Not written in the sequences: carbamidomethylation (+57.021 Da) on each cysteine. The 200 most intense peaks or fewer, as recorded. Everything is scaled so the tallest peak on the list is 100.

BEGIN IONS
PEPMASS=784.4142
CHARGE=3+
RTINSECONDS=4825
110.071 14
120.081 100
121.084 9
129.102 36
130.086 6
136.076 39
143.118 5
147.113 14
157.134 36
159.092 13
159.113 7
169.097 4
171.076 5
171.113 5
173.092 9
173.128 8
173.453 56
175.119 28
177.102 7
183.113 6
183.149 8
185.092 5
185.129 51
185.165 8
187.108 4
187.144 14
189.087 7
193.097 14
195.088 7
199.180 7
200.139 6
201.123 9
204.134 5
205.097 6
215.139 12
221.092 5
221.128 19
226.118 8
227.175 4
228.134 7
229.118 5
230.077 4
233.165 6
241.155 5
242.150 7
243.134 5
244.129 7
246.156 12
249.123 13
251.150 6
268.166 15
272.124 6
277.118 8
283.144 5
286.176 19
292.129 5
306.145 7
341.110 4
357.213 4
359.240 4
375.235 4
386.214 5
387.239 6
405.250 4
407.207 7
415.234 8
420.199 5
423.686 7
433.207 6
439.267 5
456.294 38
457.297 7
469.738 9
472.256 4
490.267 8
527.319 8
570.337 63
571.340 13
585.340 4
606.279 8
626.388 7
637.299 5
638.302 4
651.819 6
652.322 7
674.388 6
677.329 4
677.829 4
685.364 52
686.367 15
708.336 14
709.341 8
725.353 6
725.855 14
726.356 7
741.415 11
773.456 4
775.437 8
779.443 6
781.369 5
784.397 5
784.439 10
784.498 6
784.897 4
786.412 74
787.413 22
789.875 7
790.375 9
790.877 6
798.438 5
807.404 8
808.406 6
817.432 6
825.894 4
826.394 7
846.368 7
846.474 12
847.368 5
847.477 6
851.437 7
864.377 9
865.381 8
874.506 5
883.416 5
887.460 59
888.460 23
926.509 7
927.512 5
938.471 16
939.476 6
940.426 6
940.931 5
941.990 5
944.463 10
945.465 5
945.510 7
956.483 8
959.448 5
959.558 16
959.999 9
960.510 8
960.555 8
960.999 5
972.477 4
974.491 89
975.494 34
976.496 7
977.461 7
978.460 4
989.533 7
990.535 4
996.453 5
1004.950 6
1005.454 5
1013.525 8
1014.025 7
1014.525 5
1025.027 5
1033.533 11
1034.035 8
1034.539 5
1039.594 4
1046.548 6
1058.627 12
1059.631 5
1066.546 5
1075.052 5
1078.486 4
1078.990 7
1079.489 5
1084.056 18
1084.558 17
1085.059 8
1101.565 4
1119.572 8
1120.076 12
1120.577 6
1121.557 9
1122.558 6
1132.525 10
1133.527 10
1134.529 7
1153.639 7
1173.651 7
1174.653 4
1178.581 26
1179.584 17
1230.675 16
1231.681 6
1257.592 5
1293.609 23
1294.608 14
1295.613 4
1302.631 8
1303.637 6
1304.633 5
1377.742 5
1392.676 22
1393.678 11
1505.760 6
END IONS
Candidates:
1. IATFGLDKIVDGFSTTDNPLAR	99%
Mods: none
Monoisotopic mass: 2350.2169 Da
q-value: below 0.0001
Observed mass: 2350.221 Da
Order not shown by the fragments: L6-D7
What each peak is: Imm-F 120.08, Imm-F isotope 121.08, internal GL-CO 143.12, a2 157.13, internal ST-H2O 171.08, internal GL 171.11, internal AT 173.09, y1 175.12, internal FG-CO 177.10, b2 185.13, internal ST 189.09, internal LD-CO 201.12, internal FG 205.10, internal TF-CO 221.13, internal LD 229.12, internal DN 230.08, internal DK 244.13, y2 246.16, internal TF 249.12, b3-H2O 268.17, internal VDG 272.12, b3 286.18, internal GFS 292.13, internal TFG 306.15, internal LDK 357.21, y3 359.24, b4-H2O 415.23, internal FGLD 433.21, y4-NH3 439.27, y4 456.29, y4 isotope 457.30, b5-H2O 472.26, b5 490.27, y5 570.34, y5 isotope 571.34, b6-H2O 585.34, y6 685.36, y6 isotope 686.37, y7 786.41, y7 isotope 787.41, y15 2+ 817.43, b8 846.47, b8 isotope 847.48, y8 887.46, y8 isotope 888.46, y9-H2O 956.48, b9 959.56, y18 2+ 960.00, b9 isotope 960.56, y9 974.49, y9 isotope 975.49, y9 2nd isotope 976.50, y19-NH3 2+ 1025.03, y19 2+ 1033.53, y19 2+ isotope 1034.04, y19 2+ 2nd isotope 1034.54, b10 1058.63, b10 isotope 1059.63, y20-H2O 2+ 1075.05, y20 2+ 1084.06, y20 2+ isotope 1084.56, y20 2+ 2nd isotope 1085.06, y21 2+ 1119.57, y21 2+ isotope 1120.08, y21 2+ 2nd isotope 1120.58, y10 1121.56, y10 isotope 1122.56, b11 1173.65, b11 isotope 1174.65, y11 1178.58, y11 isotope 1179.58, b12 1230.68, b12 isotope 1231.68, y12 1293.61, y12 isotope 1294.61, y12 2nd isotope 1295.61, b13 1377.74, y13 1392.68, y13 isotope 1393.68, y14 1505.76

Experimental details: Species listed for the study: Sulfurospirillum multivorans and Sulfurospirillum cavolei NBRC 109482. Sample conditions: material: cells; extract: crude extract, short SDS gel cleanup. enzyme=trypsin. For these measurements the instrument was Orbitrap Fusion and fragmentation was done by HCD.